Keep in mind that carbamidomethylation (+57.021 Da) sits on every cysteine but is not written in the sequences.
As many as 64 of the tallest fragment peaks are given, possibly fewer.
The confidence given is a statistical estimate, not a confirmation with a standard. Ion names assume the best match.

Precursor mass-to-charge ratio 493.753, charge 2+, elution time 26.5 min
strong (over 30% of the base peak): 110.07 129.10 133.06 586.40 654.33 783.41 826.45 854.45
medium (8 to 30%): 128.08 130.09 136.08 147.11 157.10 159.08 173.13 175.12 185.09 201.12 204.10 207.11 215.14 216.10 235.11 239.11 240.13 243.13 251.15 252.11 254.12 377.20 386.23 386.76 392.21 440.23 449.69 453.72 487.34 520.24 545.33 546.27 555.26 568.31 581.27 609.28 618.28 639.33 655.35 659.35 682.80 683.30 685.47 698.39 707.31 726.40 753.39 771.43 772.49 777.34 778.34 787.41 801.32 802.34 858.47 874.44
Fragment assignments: y1 +N (133.06), y2 +A (204.10), b5 (568.31), b6 +S (655.35), b7 +A (726.40), b8 +G (783.41), b8(2+) (392.21), b9 +A (854.45), b2-NH3 (254.12), a7 (698.39), a9 (826.45)
Possible peptides:
1. NRPSLSAGAN	98%
Modifications: none
Theoretical neutral mass: 985.4941 Da
Backbone bonds with an ion: 5 of 9
Measured neutral mass: 985.491 Da

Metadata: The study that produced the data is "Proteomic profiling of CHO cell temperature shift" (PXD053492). Taxon: Cricetulus griseus. Sample conditions: strain: CHO-K1 (monoclonal antibody producing); material: cells; medium: SFM-II; treatment: temperature shift to 31 °C. Protein cleavage by trypsin. Fragment spectra were generated by HCD and measured on Orbitrap Eclipse.